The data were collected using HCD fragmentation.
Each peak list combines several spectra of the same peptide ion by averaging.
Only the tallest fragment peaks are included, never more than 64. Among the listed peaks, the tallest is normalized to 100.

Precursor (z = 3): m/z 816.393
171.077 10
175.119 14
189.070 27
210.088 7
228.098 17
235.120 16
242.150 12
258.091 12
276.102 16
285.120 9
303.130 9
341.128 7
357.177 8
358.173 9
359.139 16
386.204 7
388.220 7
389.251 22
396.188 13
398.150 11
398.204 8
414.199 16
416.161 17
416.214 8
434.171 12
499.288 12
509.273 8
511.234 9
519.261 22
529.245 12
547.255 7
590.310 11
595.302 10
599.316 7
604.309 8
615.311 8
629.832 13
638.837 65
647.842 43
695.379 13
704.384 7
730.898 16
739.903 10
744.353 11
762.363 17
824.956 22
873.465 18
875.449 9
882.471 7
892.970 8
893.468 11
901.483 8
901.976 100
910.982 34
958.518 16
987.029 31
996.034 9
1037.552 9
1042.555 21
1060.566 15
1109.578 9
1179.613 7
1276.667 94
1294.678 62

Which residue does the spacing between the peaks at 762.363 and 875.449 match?
A gap of 113.086 fits leucine or isoleucine (L/I), residue mass 113.084.

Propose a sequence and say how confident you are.
MGST(+79.97)GIGN(+0.98)GIAIPHGKLEEDTLR, probability 0.85; or MGS(+79.97)TGIGN(+0.98)GIAIPHGKLEEDTLR, probability 0.15

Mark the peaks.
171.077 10 ?
175.119 14 y1
189.070 27 b2
210.088 7 ?
228.098 17 ?
235.120 16 int(PH)
242.150 12 int(GIA)
258.091 12 b3-H2O
276.102 16 b3
285.120 9 ?
303.130 9 ?
341.128 7 ?
357.177 8 int(N(+0.98)GIA)
358.173 9 ?
359.139 16 b4-H3PO4
386.204 7 ?
388.220 7 ?
389.251 22 y3
396.188 13 ?
398.150 11 ?
398.204 8 ?
414.199 16 ?
416.161 17 b5-H3PO4
416.214 8 ?
434.171 12 ?
499.288 12 ?
509.273 8 ?
511.234 9 ?
519.261 22 ?
529.245 12 b6-H3PO4
547.255 7 ?
590.310 11 y10-H2O^2
595.302 10 ?
599.316 7 y10^2
604.309 8 ?
615.311 8 y5-H2O
629.832 13 ?
638.837 65 y11-H2O^2
647.842 43 y11^2
695.379 13 y12-H2O^2
704.384 7 y12^2
730.898 16 y13-H2O^2
739.903 10 y13^2
744.353 11 y6-H2O
762.363 17 y6
824.956 22 y15^2
873.465 18 y16-H2O^2
875.449 9 y7
882.471 7 y16^2
892.970 8 ?
893.468 11 ?
901.483 8 ?
901.976 100 y17-H2O^2
910.982 34 y17^2
958.518 16 y18-H2O^2
987.029 31 y19-H2O^2
996.034 9 y19^2
1037.552 9 y20-H3PO4^2
1042.555 21 y9-H2O
1060.566 15 y9
1109.578 9 y22-H3PO4^2
1179.613 7 y10-H2O
1276.667 94 y11-H2O
1294.678 62 y11

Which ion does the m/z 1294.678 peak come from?
Ion: y11. m/z: 1294.678. Corresponds to the last 11 residues (PHGKLEEDTLR), charge 1+.

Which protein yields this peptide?
Nitrogen regulatory protein (ptsN, P69829), residues 60 to 82.

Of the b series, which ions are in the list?
b2 and b3.